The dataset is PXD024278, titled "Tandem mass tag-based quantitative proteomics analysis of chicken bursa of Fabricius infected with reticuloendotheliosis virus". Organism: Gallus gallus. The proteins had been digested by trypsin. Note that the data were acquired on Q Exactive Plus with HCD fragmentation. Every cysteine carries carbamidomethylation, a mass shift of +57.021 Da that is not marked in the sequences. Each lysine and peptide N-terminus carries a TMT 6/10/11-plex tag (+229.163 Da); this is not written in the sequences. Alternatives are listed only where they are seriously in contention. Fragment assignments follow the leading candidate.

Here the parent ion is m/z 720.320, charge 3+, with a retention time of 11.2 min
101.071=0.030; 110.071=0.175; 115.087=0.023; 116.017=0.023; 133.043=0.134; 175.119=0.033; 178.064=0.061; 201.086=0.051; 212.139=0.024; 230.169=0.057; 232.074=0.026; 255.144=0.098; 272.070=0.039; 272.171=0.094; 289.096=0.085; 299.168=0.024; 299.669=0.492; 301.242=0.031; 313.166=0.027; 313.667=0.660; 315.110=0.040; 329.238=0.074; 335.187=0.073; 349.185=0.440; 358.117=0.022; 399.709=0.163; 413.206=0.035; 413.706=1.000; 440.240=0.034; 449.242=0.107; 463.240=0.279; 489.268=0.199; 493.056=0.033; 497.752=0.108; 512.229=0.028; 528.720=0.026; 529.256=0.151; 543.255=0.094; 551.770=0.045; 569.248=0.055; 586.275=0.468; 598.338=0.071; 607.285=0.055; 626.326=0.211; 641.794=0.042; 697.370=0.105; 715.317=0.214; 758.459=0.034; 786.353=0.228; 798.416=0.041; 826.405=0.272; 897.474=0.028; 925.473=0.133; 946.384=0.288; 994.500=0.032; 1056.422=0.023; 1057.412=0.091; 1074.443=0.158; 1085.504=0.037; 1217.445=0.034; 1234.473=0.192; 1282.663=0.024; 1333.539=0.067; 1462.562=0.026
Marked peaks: imm Q 101.071; imm H 110.071; imm C(cam) 133.043; y1 175.119; internal AE 201.086; cleaved tag 230.169; internal CA 232.074; y2-NH3 255.144; y2 272.171; internal CQ 289.096; a1 301.242; b3++ 313.667; internal GPC 315.110; b1 329.238; b4++ 349.185; b5++ 413.706; b6++ 463.240; b2 489.268; y4-NH3 512.229; y9-H2O++ 528.720; y4 529.256; b7++ 543.255; y5-NH3 569.248; y5 586.275; a3 598.338; b8++ 607.285; b3 626.326; y6 715.317; y7 786.353; a5 798.416; b5 826.405; a6 897.474; b6 925.473; y8 946.384; y9-NH3 1057.412; y9 1074.443; b7 1085.504; y10-NH3 1217.445; y10 1234.473; y11 1333.539
Rank 1: VCHAEVCQCAEGPCPR
Confidence: near certain
PTMs: only the fixed ones
Calculated monoisotopic mass: 2157.9379 Da
Matched intensity: 80%
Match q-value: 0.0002
Observed mass: 2157.938 Da
Residues whose order the peaks leave open: P13-C14